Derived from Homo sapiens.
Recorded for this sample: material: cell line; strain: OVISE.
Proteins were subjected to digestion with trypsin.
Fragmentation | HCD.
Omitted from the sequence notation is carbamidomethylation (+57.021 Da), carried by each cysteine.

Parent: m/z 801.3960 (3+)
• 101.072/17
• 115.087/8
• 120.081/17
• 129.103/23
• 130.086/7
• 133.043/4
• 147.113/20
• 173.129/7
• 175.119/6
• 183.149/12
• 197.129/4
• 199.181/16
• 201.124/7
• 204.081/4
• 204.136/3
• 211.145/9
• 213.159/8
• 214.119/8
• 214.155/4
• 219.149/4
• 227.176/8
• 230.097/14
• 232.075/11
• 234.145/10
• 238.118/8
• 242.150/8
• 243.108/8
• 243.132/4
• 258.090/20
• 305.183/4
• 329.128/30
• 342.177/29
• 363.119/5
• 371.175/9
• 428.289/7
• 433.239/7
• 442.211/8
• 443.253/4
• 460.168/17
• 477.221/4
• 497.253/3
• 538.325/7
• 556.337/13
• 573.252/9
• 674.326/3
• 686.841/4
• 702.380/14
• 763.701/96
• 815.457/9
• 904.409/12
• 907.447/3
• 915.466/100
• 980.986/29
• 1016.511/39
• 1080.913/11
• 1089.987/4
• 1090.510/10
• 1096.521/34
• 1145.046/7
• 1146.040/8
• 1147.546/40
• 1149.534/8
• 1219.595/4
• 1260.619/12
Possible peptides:
#1 IPCAMPETVVIRSEEQEQASK, very likely
Mass error: +1.8 ppm | Protein's organism: Homo sapiens | Measured neutral mass: 2401.166 Da | Stretches of unproven order: P6-E17
Peak labels: 147.113 y1; 234.145 y2; 305.183 y3; 433.239 y4; 915.466 y16^2+; 980.986 y17^2+; 1016.511 y18^2+; 1096.521 y19^2+; 1145.046 y20^2+; 763.701 y20^3+; 211.145 b2; 371.175 b3; 442.211 b4; 573.252 b5; 129.103 y1-H2O; 130.086 y1-NH3; 183.149 a2; 329.128 internal PCA; 363.119 internal CAM; 460.168 internal PCAM; 101.072 imm. Q; 133.043 imm. C(cam)